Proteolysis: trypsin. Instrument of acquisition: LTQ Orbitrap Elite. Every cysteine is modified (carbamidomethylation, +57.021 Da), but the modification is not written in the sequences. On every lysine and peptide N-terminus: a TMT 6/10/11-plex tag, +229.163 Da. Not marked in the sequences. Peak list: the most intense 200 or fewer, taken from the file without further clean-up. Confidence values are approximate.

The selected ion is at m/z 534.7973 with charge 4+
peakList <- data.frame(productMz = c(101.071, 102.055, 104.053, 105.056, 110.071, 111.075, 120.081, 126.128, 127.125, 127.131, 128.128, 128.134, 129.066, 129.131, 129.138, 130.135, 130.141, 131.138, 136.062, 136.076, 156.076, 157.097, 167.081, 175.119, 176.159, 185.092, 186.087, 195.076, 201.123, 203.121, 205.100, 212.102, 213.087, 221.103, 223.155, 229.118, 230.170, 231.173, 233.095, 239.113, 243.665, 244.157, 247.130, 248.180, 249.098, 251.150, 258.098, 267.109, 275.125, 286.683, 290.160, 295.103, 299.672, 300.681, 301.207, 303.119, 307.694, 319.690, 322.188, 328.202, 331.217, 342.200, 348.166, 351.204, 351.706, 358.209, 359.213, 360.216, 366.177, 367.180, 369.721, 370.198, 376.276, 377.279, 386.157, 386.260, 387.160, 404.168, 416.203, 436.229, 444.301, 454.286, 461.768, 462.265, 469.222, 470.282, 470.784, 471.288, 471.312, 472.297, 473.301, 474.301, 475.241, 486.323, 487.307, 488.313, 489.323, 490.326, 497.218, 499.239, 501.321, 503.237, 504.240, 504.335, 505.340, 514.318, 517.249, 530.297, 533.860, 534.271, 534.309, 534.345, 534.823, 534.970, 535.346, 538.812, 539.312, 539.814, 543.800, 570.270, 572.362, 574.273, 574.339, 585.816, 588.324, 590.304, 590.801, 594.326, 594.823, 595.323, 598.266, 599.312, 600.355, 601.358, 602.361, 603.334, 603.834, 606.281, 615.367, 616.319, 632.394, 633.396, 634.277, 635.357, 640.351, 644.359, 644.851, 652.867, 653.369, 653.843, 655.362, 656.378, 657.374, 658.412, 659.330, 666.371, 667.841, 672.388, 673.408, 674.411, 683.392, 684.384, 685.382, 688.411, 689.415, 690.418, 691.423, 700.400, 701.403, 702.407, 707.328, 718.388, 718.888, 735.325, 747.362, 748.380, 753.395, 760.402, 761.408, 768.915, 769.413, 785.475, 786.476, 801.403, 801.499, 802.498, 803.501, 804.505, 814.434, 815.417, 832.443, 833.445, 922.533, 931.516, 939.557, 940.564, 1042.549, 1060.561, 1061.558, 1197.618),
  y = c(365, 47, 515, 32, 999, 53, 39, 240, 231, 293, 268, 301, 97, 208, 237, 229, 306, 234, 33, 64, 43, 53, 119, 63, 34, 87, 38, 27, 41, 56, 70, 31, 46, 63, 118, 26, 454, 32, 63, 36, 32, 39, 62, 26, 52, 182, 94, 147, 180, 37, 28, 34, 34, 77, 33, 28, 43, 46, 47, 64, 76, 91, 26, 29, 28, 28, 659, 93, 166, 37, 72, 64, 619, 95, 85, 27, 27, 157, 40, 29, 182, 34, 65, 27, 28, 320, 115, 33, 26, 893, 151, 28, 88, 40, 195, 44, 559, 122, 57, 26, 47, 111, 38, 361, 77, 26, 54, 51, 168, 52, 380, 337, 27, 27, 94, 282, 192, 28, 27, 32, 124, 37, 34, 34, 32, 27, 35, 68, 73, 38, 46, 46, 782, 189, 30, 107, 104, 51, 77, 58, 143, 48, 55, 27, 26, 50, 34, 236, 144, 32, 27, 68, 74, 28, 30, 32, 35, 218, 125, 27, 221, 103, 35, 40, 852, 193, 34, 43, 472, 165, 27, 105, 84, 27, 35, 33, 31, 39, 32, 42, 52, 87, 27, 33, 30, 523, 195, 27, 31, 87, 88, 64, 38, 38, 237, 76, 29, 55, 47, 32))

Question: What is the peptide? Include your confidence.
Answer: ELQTMVEHHLGQQK
Probability: 0.99
Could also be: none

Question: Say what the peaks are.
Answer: 376.276 -> y1; 504.335 -> y2; 632.394 -> y3; 689.415 -> y4; 802.498 -> y5; 939.557 -> y6; 470.282 -> y6++; 538.812 -> y7++; 603.334 -> y8++; 652.867 -> y9++; 718.388 -> y10++; 768.915 -> y11++; 359.213 -> b1; 472.297 -> b2; 600.355 -> b3; 701.403 -> b4; 832.443 -> b5; 931.516 -> b6; 1060.561 -> b7; 1197.618 -> b8; 599.312 -> b8++; 667.841 -> b9++; 486.323 -> y2-H2O; 487.307 -> y2-NH3; 244.157 -> y2-NH3++; 615.367 -> y3-NH3; 672.388 -> y4-NH3; 785.475 -> y5-NH3; 922.533 -> y6-NH3; 461.768 -> y6-NH3++; 594.326 -> y8-H2O++; 594.823 -> y8-NH3++; 644.359 -> y9-NH3++; 760.402 -> y11-NH3++; 454.286 -> b2-H2O; 683.392 -> b4-H2O; 814.434 -> b5-H2O; 815.417 -> b5-NH3; 1042.549 -> b7-H2O; 590.304 -> b8-H2O++; 590.801 -> b8-NH3++; 659.330 -> b9-NH3++; 331.217 -> a1; 444.301 -> a2; 572.362 -> a3; 673.408 -> a4; 530.297 -> prec-H2O++++; 186.087 -> GQ internal; 201.123 -> VE-CO internal; 205.100 -> TM-CO internal; 223.155 -> HL-CO internal; 229.118 -> VE internal; 233.095 -> TM internal; 239.113 -> EH-CO internal; 247.130 -> HH-CO internal; 249.098 -> EH-H2O internal; 251.150 -> HL internal; 267.109 -> EH internal; 275.125 -> HH internal; 348.166 -> VEH-H2O internal; 366.177 -> VEH internal; 386.157 -> EHH-H2O internal; 404.168 -> EHH internal; 436.229 -> HLGQ internal; 497.218 -> MVEH internal; 503.237 -> VEHH internal; 517.249 -> EHHL internal; 101.071 -> Imm-Q; 102.055 -> Imm-E; 104.053 -> Imm-M; 110.071 -> Imm-H; 230.170 -> intact tag; 126.128 -> tag reporter; 127.125 -> tag reporter; 127.131 -> tag reporter; 128.128 -> tag reporter; 128.134 -> tag reporter; 129.131 -> tag reporter; 129.138 -> tag reporter; 130.135 -> tag reporter; 130.141 -> tag reporter; 131.138 -> tag reporter; 105.056 -> Imm-M M+1; 111.075 -> Imm-H M+1; 231.173 -> intact tag M+1; 360.216 -> b1 M+1; 367.180 -> VEH internal M+1; 377.279 -> y1 M+1; 387.160 -> EHH-H2O internal M+1; 462.265 -> y6-NH3++ M+1; 470.784 -> y6++ M+1; 471.288 -> y6++ M+2; 473.301 -> b2 M+1; 474.301 -> b2 M+2; 488.313 -> y2-NH3 M+1; 504.240 -> VEHH internal M+1; 505.340 -> y2 M+1; 539.312 -> y7++ M+1; 539.814 -> y7++ M+2; 595.323 -> y8-NH3++ M+1; 601.358 -> b3 M+1; 602.361 -> b3 M+2; 603.834 -> y8++ M+1; 633.396 -> y3 M+1; 653.369 -> y9++ M+1; 674.411 -> a4 M+1; 690.418 -> y4 M+1; 691.423 -> y4 M+2; 702.407 -> b4 M+1; 718.888 -> y10++ M+1; 769.413 -> y11++ M+1; 786.476 -> y5-NH3 M+1; 803.501 -> y5 M+1; 804.505 -> y5 M+2; 833.445 -> b5 M+1; 940.564 -> y6 M+1; 1061.558 -> b7 M+1